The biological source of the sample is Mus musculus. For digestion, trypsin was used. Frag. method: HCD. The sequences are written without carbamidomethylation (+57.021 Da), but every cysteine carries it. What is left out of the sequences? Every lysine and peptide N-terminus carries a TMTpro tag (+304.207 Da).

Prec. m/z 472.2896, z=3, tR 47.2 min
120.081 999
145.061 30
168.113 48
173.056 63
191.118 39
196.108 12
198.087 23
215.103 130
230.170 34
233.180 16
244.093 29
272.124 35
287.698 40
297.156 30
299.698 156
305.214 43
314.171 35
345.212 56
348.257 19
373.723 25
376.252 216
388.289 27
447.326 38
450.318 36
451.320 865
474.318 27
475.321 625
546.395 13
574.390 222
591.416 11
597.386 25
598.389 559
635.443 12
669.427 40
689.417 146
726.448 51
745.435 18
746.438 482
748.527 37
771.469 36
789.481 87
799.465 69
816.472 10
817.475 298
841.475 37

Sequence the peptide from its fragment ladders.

Precursor (3+) at m/z 472.2896: neutral mass 1413.847 Da.

y ladder as read from the C-terminus, with water plus a proton (19.018) as the base:
y1 451.320: +432.302 = K(+304.21)
y2 598.389: +147.069 = F
y3 669.427: +71.038 = A
y4 726.448: +57.021 = G
y5 841.475: +115.027 = D
Gap between the last y ion and the whole peptide (MH+): 573.38 = possibly L/I + R, after taking off the terminal +304.21

b ladder as read from the N-terminus, with a proton (1.007) as the base:
b1 376.252: +375.245 = A with the terminal +304.21
b2 475.321: +99.069 = V
b3 574.390: +99.069 = V
b4 689.417: +115.027 = D
b5 746.438: +57.021 = G
b6 817.475: +71.037 = A
Interval from the last b ion to the full peptide (MH+ less H2O): 579.37 = possibly F + K(+304.21)

The peptide comes out as AVVDGAFK, calculated mass 1413.848 Da.

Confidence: high, 99%
Peak identities:
| m/z | ion |
|---|---|
| 451.320 | y1 |
| 598.389 | y2 |
| 299.698 | y2²⁺ |
| 669.427 | y3 |
| 726.448 | y4 |
| 841.475 | y5 |
| 376.252 | b1 |
| 475.321 | b2 |
| 574.390 | b3 |
| 689.417 | b4 |
| 746.438 | b5 |
| 817.475 | b6 |
| 799.465 | b6-H2O |
| 348.257 | a1 |
| 447.326 | a2 |
| 546.395 | a3 |
| 789.481 | a6 |
| 145.061 | internal-DG-CO |
| 173.056 | internal-DG |
| 215.103 | internal-VD |
| 244.093 | internal-DGA |
| 272.124 | internal-VDG |
| 314.171 | internal-VVD |
| 120.081 | immonium F |
| 305.214 | intact tag |